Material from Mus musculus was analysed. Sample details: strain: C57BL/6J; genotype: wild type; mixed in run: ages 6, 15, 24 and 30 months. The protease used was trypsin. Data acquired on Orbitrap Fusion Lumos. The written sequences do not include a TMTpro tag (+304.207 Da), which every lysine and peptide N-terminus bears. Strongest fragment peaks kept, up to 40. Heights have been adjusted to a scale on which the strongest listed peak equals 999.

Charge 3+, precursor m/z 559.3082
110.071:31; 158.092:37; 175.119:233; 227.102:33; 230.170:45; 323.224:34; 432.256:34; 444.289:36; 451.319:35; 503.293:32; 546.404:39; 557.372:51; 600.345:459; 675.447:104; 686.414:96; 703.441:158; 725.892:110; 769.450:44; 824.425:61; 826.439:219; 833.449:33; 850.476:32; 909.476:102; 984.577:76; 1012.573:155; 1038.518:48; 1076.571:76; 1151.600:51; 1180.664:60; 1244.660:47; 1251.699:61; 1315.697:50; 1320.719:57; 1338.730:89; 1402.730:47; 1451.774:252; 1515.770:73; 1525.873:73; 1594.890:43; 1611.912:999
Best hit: RLEM(ox)PEPAASVR
Confidence: very high
Other contenders: -
Modified residues: oxidation on M4; Monoisotopic mass: 1674.9048 Da; Bond coverage: 8 of 11; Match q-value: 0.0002; From protein: Nuclear protein MDM1 (Mdm1, Q9D067); Location: 429-440
Matched peaks: y6 = 600.345, y1 = 175.119, y8 = 826.439, b3 = 703.441, b6-64 = 1012.573, a3 = 675.447, y9-64 = 909.476, b3-17 = 686.414, b10-64 = 1338.730, b6 = 1076.571, b9-64 = 1251.699, b8-64 = 1180.664, b2-17 = 557.372, y11-64 = 1151.600, b9 = 1315.697, y10-64 = 1038.518, b8 = 1244.660, b10 = 1402.730, a2 = 546.404, y1-17 = 158.092, y4 = 432.256, int. PE = 227.102, b4-17 = 833.449, y5 = 503.293, b4 = 850.476